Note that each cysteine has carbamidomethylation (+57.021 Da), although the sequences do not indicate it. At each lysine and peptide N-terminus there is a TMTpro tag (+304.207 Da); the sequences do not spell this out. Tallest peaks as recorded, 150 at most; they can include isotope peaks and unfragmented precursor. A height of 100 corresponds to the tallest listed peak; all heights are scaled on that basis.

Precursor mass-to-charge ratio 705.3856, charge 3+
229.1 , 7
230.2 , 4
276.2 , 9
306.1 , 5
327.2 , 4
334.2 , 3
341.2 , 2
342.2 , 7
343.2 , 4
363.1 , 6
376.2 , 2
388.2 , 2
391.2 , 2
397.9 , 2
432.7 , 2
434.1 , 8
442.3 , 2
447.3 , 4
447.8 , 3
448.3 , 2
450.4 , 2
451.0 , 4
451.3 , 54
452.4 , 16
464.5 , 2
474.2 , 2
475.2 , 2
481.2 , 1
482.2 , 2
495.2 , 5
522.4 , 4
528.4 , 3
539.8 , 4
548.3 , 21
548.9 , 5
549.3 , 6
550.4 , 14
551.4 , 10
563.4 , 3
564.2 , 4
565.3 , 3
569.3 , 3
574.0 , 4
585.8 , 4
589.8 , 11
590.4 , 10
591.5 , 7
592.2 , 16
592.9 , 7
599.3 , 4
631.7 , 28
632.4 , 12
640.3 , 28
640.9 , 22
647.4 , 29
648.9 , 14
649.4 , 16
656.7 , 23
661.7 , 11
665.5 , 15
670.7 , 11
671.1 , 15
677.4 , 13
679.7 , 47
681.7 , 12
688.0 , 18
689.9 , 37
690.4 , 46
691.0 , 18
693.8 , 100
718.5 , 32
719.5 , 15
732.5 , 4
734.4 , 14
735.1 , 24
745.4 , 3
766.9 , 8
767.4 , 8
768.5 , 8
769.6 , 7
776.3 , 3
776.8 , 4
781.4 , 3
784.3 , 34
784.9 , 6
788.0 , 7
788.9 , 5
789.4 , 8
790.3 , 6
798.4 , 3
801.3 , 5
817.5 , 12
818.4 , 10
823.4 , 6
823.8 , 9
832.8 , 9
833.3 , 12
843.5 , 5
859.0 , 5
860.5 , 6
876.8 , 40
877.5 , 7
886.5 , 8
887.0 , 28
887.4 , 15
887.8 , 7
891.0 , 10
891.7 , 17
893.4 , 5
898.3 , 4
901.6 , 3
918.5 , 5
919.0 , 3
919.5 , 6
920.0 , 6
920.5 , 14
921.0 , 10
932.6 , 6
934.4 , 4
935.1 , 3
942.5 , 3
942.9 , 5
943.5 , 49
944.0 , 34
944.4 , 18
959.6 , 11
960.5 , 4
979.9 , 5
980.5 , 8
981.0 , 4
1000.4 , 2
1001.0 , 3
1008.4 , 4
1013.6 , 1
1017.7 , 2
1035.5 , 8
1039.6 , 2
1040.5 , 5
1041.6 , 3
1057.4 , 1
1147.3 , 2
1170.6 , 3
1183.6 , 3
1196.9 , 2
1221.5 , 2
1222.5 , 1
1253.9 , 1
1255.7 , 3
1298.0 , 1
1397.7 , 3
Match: FTQLVDSTTVAVNASTR
Probability correct: 0.90
Molecular formula: C85[13C]7H153N23[15N]2O31 | Theoretical neutral mass: 2113.1340 Da | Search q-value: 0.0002 | Protein match: Gamma-glutamyl phosphate reductase (proA, A0A291Q8B3) | Organism: Streptomyces formicae | Measured neutral mass: 2113.135 Da
Identified fragments: 876.8 [b14^2+], 689.9 [b10-18^2+], 784.3 [b12^2+], 718.5 [y7], 647.4 [y6], 640.3 [b9-18^2+], 548.3 [y5], 649.4 [b9^2+], 719.5 [y7 13C], 920.5 [b15^2+], 734.4 [b11^2+], 817.5 [y8], 589.8 [b8-18^2+], 276.2 [y2], 363.1 [y3], 918.5 [y9], 893.4 [b5], 781.4 [y15^2+]

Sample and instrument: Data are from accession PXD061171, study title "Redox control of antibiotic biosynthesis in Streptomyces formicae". Sample organism: Streptomyces formicae. Experimental condition: material: whole-cell biomass; medium: SFM agar; time: 5 days growth. The enzyme used for digestion was trypsin. The fragmentation method was CID, and the measurements were made on Orbitrap Eclipse. Fragments were measured at unit resolution, so match them within 0.5 m/z.